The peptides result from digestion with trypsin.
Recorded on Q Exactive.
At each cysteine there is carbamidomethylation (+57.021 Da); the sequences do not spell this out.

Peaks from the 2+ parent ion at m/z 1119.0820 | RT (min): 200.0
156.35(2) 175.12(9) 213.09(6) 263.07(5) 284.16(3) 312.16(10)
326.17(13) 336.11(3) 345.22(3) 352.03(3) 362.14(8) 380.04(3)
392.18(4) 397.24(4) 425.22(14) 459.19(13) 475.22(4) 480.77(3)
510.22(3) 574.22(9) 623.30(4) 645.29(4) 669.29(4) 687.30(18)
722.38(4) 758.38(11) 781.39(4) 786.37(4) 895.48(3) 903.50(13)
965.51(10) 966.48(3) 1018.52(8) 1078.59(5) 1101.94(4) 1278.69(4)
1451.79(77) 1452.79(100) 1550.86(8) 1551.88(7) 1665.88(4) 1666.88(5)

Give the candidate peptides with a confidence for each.
1) LPDVM[Oxidation]DVPYLLAIQLDSYR - high, 99%

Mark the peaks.
y1 (175.12); internal PDV (312.16); b3 (326.17); internal DVM[Oxidation] (362.14); y3 (425.22); internal PDVM[Oxidation] (459.19); internal PDVM[Oxidation]D (574.22); b6-CH4SO (623.30); b6-H2O (669.29); b6 (687.30); b7-CH4SO (722.38); a7 (758.38); y6 (781.39); b7 (786.37); y8 (965.51); y9 (1078.59); y12 (1451.79); y12 isotope (1452.79); y13 (1550.86); y14 (1665.88); y14 isotope (1666.88)

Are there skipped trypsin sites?
It has none.

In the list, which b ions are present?
b3, b6 and b7.

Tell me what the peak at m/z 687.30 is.
m/z 687.30 corresponds to b6, i.e. the first 6 residues (LPDVMD), charge 1+.

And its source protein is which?
DNA-directed RNA polymerase subunit beta (rpoB, Q51561), residues 18 to 36.